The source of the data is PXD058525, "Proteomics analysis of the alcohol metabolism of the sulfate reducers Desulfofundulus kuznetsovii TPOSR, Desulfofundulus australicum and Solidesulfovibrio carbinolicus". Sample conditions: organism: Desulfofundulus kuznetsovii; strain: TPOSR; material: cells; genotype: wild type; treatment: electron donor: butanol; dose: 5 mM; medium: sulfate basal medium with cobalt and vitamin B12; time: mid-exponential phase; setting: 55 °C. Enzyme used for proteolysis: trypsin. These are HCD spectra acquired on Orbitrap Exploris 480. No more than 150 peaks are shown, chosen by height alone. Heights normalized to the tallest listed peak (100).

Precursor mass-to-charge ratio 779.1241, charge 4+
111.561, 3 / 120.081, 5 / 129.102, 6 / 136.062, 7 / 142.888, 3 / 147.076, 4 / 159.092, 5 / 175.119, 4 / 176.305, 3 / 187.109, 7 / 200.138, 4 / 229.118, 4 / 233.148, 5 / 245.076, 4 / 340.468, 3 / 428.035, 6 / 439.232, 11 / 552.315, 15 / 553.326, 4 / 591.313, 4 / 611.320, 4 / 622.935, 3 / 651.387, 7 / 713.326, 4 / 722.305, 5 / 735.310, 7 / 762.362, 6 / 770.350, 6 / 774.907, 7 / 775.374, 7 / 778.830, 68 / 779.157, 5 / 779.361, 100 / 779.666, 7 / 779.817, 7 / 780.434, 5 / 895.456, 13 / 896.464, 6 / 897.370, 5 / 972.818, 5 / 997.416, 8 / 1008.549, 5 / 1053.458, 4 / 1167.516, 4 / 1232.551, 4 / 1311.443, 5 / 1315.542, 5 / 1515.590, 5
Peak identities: 120.081 = F immonium | 175.119 = y1 | 439.232 = y3 | 552.315 = y4 | 651.387 = y5 | 895.456 = y7 | 896.464 = y7 iso1 | 897.370 = b7 | 1008.549 = y8 | 1053.458 = b18^2 | 1167.516 = b20^2 | 1315.542 = b11 | 1515.590 = b13
First choice: DTDRDFFMSAEEAKEYGIIDEVLTYR (90%)
Mods: none | Calculated mass: 3112.4335 Da | Bonds covered: 10 of 25 | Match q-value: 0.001 | Protein match: ATP-dependent Clp protease proteolytic subunit (clpP, A0A1M6IYQ1) | Residues: 169-194 | Neutral mass: 3112.467 Da | Order not shown by the fragments: D1-F7, M8-E11, E12-A13, K14-I18, T24-Y25